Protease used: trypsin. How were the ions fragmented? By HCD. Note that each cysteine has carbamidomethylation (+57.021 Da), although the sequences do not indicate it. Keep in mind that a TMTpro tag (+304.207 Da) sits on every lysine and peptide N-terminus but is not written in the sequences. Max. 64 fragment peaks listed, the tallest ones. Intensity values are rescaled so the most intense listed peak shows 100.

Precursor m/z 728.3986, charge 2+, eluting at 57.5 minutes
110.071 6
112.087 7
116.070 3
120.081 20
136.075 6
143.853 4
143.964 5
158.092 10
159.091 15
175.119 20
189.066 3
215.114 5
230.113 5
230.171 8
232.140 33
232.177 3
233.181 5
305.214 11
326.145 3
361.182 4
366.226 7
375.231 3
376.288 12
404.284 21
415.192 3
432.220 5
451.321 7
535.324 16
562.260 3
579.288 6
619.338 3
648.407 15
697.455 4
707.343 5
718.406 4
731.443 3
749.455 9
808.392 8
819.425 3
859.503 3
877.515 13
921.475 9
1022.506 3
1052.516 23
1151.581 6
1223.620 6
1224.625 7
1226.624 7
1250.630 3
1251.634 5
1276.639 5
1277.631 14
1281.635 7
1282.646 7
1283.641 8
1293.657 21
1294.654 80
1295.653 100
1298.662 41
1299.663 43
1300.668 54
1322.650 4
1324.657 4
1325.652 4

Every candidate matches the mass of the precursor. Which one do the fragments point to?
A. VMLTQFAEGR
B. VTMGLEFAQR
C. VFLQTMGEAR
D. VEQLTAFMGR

A

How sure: firm
Peaks accounted for:
175.119: y1
232.140: y2
361.182: y3
432.220: y4
579.288: y5
707.343: y6
808.392: y7
921.475: y8
1052.516: y9
404.284: b1
535.324: b2
648.407: b3
749.455: b4
877.515: b5
158.092: y1-NH3
215.114: y2-NH3
415.192: y4-NH3
562.260: y5-NH3
731.443: b4-H2O
859.503: b5-H2O
376.288: a1
112.087: imm R-NH3
120.081: imm F
305.214: intact tag